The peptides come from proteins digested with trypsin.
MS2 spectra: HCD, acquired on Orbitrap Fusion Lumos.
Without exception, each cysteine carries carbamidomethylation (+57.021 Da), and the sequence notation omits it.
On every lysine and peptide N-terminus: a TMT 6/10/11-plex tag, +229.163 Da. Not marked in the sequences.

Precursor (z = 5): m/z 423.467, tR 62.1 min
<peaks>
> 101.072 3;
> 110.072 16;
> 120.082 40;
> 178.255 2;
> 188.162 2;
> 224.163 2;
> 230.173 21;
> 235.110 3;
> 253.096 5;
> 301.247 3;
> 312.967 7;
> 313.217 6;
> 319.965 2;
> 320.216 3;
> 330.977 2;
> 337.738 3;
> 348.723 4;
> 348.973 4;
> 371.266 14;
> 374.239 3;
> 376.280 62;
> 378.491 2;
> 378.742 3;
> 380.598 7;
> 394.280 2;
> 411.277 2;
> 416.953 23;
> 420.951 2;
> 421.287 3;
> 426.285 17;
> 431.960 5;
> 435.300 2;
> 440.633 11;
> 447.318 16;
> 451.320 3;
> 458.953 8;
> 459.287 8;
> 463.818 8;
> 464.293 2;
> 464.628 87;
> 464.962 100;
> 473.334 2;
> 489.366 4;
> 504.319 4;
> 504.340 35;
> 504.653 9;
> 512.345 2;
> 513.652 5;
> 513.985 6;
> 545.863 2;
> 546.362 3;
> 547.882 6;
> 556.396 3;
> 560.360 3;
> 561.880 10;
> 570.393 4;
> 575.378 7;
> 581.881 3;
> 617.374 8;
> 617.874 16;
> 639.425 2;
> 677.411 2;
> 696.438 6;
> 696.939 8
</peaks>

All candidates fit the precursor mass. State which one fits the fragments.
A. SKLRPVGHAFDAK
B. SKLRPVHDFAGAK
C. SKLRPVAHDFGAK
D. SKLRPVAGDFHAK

The answer is B. Match counts for b and y ions: 7 for A, 13 for B, 8 for C and 7 for D.

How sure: 99%
Fragment ions: 110.072 is Imm-H | 120.082 is Imm-F | 224.163 is y2²⁺ | 230.173 is tag ion | 253.096 is internal-HD | 337.738 is b2²⁺ | 376.280 is y1 | 380.598 is b6³⁺ | 394.280 is b3²⁺ | 426.285 is b7³⁺ | 447.318 is y2 | 463.818 is b4-NH3²⁺ | 464.628 is b8³⁺ | 464.962 is b8³⁺ iso1 | 504.340 is y3 | 512.345 is b5-NH3²⁺ | 513.652 is b9³⁺ | 513.985 is b9³⁺ iso1 | 561.880 is b6-NH3²⁺ | 570.393 is b6²⁺ | 575.378 is y4 | 696.438 is b8²⁺ | 696.939 is b8²⁺ iso1